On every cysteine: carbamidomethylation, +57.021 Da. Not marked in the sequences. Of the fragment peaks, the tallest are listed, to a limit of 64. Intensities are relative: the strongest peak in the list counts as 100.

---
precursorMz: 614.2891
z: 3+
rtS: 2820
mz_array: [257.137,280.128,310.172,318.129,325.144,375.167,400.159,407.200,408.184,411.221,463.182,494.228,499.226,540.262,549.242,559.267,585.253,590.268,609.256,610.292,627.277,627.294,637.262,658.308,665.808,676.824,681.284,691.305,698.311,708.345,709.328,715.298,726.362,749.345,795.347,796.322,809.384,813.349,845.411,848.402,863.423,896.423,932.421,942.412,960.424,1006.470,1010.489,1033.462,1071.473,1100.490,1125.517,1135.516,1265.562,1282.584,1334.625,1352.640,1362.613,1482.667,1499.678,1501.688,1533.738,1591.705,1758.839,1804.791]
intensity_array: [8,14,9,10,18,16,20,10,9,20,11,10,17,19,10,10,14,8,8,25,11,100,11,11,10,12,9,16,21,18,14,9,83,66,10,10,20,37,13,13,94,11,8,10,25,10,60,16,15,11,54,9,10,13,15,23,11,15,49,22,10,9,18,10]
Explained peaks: y2 at 310.172, internal-SET at 318.129, internal-M[Oxidation]NL at 375.167, internal-DFH at 400.159, y3 at 411.221, internal-DFHV at 499.226, y4 at 540.262, b9-H2O^2 at 549.242, y5 at 627.294, y11^2 at 676.824, y6-H2O at 708.345, y6 at 726.362, b7-H2O at 813.349, y7-H2O at 845.411, y7 at 863.423, b8-H2O at 960.424, y8 at 1010.489, y9 at 1125.517, y11-H2O at 1334.625, y11 at 1352.640, y12 at 1499.678
Proposed peptides:
1. QNVM[Oxidation]NLDFHVSETYK (0.99)
Modifications: oxidation on M4; Elemental formula: C80H121N21O27S; Calculated monoisotopic mass: 1839.8461 Da; Precursor error: -0.4 ppm; Bonds covered: 10 of 14; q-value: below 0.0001; Measured neutral mass: 1839.845 Da; Stretches of unproven order: Q1-V3, N5-L6, Y14-K15

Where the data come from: Digestion: trypsin. Recorded on timsTOF Pro.